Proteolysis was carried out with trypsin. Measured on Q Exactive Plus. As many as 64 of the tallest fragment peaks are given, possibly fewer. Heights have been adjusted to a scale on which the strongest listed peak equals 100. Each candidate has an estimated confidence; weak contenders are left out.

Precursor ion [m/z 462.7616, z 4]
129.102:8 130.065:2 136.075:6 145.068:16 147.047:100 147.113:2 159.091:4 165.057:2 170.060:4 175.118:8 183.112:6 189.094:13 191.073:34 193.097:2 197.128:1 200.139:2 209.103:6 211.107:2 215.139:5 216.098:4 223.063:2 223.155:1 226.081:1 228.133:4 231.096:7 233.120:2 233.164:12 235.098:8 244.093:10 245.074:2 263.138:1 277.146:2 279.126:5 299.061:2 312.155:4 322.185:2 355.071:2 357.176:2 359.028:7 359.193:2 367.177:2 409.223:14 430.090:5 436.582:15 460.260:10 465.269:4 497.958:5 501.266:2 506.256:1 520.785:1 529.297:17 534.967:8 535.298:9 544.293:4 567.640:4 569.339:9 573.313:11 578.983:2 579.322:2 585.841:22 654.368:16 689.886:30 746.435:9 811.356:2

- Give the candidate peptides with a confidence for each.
  1) LNEIAHIQFGRPPSLR [high, 99%]

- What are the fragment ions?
  175.118 (y1), 200.139 (a2), 211.107 (b2-NH3), 228.133 (b2), 322.185 (int. IAH), 357.176 (b3), 436.582 (y11 3+), 465.269 (y8 2+), 497.958 (y13 3+), 520.785 (y9-NH3 2+), 529.297 (y9 2+), 569.339 (y5), 578.983 (y15 3+), 579.322 (y15 3+ iso1), 585.841 (y10 2+), 654.368 (y11 2+), 689.886 (y12 2+), 746.435 (y13 2+)